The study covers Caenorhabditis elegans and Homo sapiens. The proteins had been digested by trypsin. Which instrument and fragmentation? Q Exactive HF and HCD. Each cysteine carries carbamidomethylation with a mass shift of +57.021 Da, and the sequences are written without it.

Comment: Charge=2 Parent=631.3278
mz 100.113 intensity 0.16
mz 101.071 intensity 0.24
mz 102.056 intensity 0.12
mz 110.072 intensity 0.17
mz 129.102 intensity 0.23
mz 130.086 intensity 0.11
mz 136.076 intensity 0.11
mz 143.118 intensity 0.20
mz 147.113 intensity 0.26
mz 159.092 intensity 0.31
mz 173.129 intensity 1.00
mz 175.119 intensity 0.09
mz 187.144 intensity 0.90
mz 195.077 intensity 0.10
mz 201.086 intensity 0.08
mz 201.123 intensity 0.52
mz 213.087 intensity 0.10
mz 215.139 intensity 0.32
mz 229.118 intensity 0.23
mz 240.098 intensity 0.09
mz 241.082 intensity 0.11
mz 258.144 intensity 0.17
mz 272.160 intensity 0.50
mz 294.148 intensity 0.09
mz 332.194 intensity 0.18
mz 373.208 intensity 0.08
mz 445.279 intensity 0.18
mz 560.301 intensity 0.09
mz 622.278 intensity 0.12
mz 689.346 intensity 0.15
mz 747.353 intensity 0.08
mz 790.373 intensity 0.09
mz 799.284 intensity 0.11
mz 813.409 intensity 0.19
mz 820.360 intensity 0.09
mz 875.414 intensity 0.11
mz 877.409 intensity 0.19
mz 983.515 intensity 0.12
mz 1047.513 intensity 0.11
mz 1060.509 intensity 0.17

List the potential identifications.
- TLGISGPQDVM(ox)K (0.99)

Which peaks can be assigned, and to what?
187.14 = a2+; 272.16 = b3+; 215.14 = b2+; 147.11 = y1+; 101.07 = Q immonium; 129.10 = y1-H2O+; 813.41 = y8-CH4SO+; 877.41 = y8+; 258.14 = internal GIS; 983.52 = y10-CH4SO+; 130.09 = y1-NH3+; 1047.51 = y10+; 294.15 = y2+; 790.37 = y7+